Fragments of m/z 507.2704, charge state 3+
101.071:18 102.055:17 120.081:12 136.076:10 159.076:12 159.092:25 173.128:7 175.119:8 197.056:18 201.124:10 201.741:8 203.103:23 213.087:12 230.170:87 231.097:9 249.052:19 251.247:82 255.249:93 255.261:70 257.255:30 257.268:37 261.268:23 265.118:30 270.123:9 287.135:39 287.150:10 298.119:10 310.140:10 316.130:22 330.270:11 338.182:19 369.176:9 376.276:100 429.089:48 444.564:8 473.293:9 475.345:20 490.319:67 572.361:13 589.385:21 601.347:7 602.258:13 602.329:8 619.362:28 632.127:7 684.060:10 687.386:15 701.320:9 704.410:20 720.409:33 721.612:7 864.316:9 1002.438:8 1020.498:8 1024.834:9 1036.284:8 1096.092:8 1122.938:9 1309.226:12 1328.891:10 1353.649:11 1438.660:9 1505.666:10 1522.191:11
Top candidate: TGQWEVVTENK(tmt)
Assignment confidence: near certain
Alternatives: none
Modified residues: a TMT 6/10/11-plex tag on K11 | Elemental formula: C64[13C]4H107N16[15N]O22 | Calculated mass: 1518.7881 Da | Explained intensity: 35% | Bond coverage: 8 of 10 | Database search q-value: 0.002 | Precursor neutral mass: 1518.789 Da | Stretches of unproven order: T1-G2, W4-E5
Ion assignments:
101.071 18 imm Q
102.055 17 imm E
120.081 12 n/a
136.076 10 n/a
159.076 12 b2
159.092 25 imm W
173.128 7 n/a
175.119 8 n/a
197.056 18 n/a
201.124 10 n/a
201.741 8 n/a
203.103 23 n/a
213.087 12 n/a
230.170 87 intact tag
231.097 9 n/a
249.052 19 n/a
251.247 82 n/a
255.249 93 n/a
255.261 70 n/a
257.255 30 n/a
257.268 37 n/a
261.268 23 n/a
265.118 30 n/a
270.123 9 n/a
287.135 39 b3
287.150 10 n/a
298.119 10 n/a
310.140 10 n/a
316.130 22 n/a
330.270 11 n/a
338.182 19 n/a
369.176 9 n/a
376.276 100 y1
429.089 48 n/a
444.564 8 n/a
473.293 9 y2-NH3
475.345 20 n/a
490.319 67 y2
572.361 13 n/a
589.385 21 n/a
601.347 7 y3-H2O
602.258 13 b5
602.329 8 y3-NH3
619.362 28 y3
632.127 7 n/a
684.060 10 n/a
687.386 15 n/a
701.320 9 b6
704.410 20 n/a
720.409 33 y4
721.612 7 n/a
864.316 9 n/a
1002.438 8 n/a
1020.498 8 n/a
1024.834 9 n/a
1036.284 8 n/a
1096.092 8 n/a
1122.938 9 n/a
1309.226 12 n/a
1328.891 10 n/a
1353.649 11 n/a
1438.660 9 n/a
1505.666 10 n/a
1522.191 11 n/a

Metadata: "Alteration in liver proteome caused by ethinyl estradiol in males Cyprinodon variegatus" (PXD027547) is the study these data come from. The biological material was derived from Cyprinodon variegatus. Sample details: run type: fraction series; material: liver; sex: male; TMT mix: 5 ethinyl estradiol 100 ng/L pools and 5 solvent control (DMSO) pools; time: 7 days exposure. The peptides come from proteins digested with trypsin. Instrument of acquisition: LTQ Orbitrap Elite.